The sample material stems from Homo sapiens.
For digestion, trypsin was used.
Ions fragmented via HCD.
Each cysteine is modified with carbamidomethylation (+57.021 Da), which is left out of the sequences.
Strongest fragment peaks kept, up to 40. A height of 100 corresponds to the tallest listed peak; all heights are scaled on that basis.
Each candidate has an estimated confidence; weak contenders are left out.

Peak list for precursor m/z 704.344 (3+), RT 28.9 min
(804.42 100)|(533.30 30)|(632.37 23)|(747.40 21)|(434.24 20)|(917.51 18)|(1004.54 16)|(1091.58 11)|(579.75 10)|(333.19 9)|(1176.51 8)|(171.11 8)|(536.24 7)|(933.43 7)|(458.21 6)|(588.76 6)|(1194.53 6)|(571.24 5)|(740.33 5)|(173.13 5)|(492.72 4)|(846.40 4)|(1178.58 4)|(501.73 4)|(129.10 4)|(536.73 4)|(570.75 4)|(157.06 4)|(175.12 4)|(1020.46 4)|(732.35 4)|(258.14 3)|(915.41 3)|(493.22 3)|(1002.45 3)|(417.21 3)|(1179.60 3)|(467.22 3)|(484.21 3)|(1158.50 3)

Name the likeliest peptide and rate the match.
1. LGSSKSGDNSSSSLGDVVTGTR | 99%

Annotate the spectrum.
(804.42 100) y8|(533.30 30) y5|(632.37 23) y6|(747.40 21) y7|(434.24 20) y4|(917.51 18) y9|(1004.54 16) y10|(1091.58 11) y11|(579.75 10) none|(333.19 9) y3|(1176.51 8) b13-H2O|(171.11 8) b2|(536.24 7) none|(933.43 7) b10|(458.21 6) b10-H2O++|(588.76 6) b13-H2O++|(1194.53 6) b13|(571.24 5) none|(740.33 5) b16++|(173.13 5) none|(492.72 4) none|(846.40 4) b9|(1178.58 4) none|(501.73 4) b11-H2O++|(129.10 4) none|(536.73 4) none|(570.75 4) none|(157.06 4) none|(175.12 4) y1|(1020.46 4) b11|(732.35 4) b8|(258.14 3) b3|(915.41 3) b10-H2O|(493.22 3) none|(1002.45 3) b11-H2O|(417.21 3) y4-NH3|(1179.60 3) none|(467.22 3) b10++|(484.21 3) none|(1158.50 3) none

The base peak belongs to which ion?
The ion y8 accounts for m/z 804.42: the last 8 residues (GDVVTGTR), charge 1+.